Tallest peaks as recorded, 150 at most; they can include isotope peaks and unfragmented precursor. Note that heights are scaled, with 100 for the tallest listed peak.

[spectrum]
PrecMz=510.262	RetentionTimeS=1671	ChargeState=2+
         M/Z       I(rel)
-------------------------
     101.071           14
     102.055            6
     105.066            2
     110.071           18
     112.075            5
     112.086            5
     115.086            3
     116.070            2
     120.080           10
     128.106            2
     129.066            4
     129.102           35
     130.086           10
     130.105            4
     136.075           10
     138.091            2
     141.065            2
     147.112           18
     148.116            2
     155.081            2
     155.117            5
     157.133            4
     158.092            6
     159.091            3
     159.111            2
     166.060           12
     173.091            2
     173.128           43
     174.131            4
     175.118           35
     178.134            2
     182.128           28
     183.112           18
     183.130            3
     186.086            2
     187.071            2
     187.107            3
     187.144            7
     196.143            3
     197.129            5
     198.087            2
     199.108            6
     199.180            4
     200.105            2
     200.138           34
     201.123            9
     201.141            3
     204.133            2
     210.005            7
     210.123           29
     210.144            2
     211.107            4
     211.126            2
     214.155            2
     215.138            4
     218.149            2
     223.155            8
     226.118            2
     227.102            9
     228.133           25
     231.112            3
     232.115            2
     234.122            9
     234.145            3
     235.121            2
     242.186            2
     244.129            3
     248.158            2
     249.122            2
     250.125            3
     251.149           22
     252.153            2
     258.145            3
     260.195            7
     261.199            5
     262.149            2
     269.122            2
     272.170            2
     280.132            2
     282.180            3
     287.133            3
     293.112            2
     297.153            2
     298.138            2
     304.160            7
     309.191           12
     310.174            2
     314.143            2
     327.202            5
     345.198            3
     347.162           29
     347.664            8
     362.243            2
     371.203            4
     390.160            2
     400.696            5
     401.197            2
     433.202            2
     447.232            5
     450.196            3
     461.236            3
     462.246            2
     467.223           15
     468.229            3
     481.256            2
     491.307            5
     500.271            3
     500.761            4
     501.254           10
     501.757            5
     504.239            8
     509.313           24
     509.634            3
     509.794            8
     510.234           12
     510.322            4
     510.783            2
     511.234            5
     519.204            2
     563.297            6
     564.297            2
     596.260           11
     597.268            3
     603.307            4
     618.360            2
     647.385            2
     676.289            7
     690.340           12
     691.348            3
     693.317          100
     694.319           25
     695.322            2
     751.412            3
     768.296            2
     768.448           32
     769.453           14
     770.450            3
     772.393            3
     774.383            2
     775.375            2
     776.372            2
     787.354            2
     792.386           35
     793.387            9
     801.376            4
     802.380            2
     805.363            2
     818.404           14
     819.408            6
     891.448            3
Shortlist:
#1 QVVPEYER (99%)
Modifications: none | Bond coverage: 7 of 7 | Measured neutral mass: 1018.509 Da | Order not shown by the fragments: none
Annotation: 101.071 is a(1); 102.055 is imm(E); 112.086 is imm(R-NH3); 136.075 is imm(Y); 158.092 is y(1)-NH3; 175.118 is y(1); 197.129 is internal VP; 199.108 is internal PE-CO; 200.138 is a(2); 201.141 is a(2) M+1; 210.123 is b(2)-H2O; 211.107 is b(2)-NH3; 211.126 is b(2)-H2O M+1; 227.102 is internal PE; 228.133 is b(2); 287.133 is y(2)-NH3; 293.112 is internal EY; 304.160 is y(2); 309.191 is b(3)-H2O; 310.174 is b(3)-NH3; 327.202 is b(3); 347.162 is y(5)++; 347.664 is y(5)++ M+1; 450.196 is y(3)-NH3; 467.223 is y(3); 468.229 is y(3) M+1; 501.254 is precursor-H2O++; 501.757 is precursor-H2O++ M+1; 519.204 is internal PEYE; 596.260 is y(4); 597.268 is y(4) M+1; 676.289 is y(5)-NH3; 693.317 is y(5); 694.319 is y(5) M+1; 695.322 is y(5) M+2; 792.386 is y(6); 793.387 is y(6) M+1; 891.448 is y(7)

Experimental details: Protease for the digest: trypsin. Analysis was carried out on Q Exactive HF.